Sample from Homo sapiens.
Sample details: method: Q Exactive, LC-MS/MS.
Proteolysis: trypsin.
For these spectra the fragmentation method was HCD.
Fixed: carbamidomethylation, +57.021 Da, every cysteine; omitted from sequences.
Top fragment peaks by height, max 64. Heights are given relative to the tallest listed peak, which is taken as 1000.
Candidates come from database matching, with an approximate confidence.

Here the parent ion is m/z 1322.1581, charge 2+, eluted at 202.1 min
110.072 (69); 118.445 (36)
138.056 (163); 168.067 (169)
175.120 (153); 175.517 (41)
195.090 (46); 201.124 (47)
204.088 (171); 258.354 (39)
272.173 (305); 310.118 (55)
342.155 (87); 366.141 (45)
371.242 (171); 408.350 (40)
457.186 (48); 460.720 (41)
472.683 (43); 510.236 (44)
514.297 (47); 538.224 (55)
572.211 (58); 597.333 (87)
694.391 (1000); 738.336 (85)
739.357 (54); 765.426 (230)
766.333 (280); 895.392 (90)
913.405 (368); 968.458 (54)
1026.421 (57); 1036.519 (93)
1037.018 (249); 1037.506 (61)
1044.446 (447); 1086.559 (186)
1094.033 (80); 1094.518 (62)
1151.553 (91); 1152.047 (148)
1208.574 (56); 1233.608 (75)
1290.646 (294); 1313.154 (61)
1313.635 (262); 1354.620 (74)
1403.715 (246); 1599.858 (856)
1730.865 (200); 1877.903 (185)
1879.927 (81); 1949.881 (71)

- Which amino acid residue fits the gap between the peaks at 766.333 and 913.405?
  Subtraction gives 147.072, which matches the residue mass of phenylalanine (F) (147.068).

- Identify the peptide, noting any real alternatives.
  VELN(deam)DGHFMPVLGFGTYAPPEVPR [0.99]

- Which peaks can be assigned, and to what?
  110.072,immonium H
175.120,y1
201.124,a2
272.173,y2
342.155,int(GHF)
371.242,y3
457.186,int(DGHF)
597.333,y5
694.391,y6
765.426,y7
766.333,b7
895.392,b8-H2O
913.405,b8
1026.421,b9-H2O
1036.519,y19++
1044.446,b9
1086.559,y10
1094.033,y20++
1151.553,y21++
1152.047,y21++ isotope
1233.608,y11
1290.646,y12
1313.154,precursor-H2O++
1313.635,precursor-NH3++
1403.715,y13
1599.858,y15
1730.865,y16
1949.881,b18